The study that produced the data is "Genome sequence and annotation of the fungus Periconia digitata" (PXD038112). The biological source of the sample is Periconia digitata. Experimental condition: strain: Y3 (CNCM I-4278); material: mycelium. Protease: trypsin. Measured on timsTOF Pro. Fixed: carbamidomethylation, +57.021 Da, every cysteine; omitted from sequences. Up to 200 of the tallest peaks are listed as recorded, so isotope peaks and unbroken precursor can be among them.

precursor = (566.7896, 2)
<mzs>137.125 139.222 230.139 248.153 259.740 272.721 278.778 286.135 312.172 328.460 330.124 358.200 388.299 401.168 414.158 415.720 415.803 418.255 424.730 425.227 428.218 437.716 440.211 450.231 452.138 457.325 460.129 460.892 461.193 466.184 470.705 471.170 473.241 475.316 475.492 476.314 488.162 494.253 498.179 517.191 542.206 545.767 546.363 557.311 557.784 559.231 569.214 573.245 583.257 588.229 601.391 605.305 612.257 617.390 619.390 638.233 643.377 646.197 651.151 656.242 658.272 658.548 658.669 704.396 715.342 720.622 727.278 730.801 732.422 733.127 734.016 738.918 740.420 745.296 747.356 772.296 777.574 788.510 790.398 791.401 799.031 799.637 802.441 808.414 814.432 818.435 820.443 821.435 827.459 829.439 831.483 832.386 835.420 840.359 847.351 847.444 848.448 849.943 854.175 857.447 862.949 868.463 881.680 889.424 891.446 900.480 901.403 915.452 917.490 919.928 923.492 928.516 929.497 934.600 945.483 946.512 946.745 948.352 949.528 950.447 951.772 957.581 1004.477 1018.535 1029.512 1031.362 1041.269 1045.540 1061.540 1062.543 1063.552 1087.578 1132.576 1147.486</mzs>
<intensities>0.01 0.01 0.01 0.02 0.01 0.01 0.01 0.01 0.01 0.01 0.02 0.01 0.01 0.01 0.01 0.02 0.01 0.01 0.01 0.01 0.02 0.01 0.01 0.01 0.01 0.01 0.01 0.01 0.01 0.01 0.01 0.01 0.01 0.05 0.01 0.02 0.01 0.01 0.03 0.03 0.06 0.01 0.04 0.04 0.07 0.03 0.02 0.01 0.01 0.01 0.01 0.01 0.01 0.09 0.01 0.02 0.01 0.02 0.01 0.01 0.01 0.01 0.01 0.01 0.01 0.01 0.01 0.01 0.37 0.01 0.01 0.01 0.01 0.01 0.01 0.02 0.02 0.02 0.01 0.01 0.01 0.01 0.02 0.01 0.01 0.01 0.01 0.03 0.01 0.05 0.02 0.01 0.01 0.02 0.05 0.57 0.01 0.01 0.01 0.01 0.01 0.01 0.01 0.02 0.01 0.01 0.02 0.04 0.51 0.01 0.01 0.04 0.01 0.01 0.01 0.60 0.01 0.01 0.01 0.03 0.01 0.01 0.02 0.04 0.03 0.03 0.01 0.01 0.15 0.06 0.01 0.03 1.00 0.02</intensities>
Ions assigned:
b3 286.135
y7-17^2+ 358.200
b4 401.168
y8-17^2+ 415.720
y4 475.316
b5-18 498.179
y5 546.363
precursor-18^2+ 557.784
b6-18 569.214
y6 617.390
b7 658.272
b8-18 727.278
y7 732.422
b8 745.296
y8-18 829.439
b9-18 840.359
y8 847.444
y8 isotope 848.448
y9-18 928.516
y9-17 929.497
y9 946.512
y10 1061.540
y10 isotope 1062.543
y10 2nd isotope 1063.552
precursor 1132.576
Sequence: ADVDDAASLKK
Est. probability: 0.99
Next best: none
Modified residues: none
Formula: C47H81N13O19
Precursor mass error: -11.0 ppm
Matched intensity: 64%
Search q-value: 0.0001
Taxon: Periconia digitata
Precursor neutral mass: 1131.565 Da
Order taken from the database: L9-K11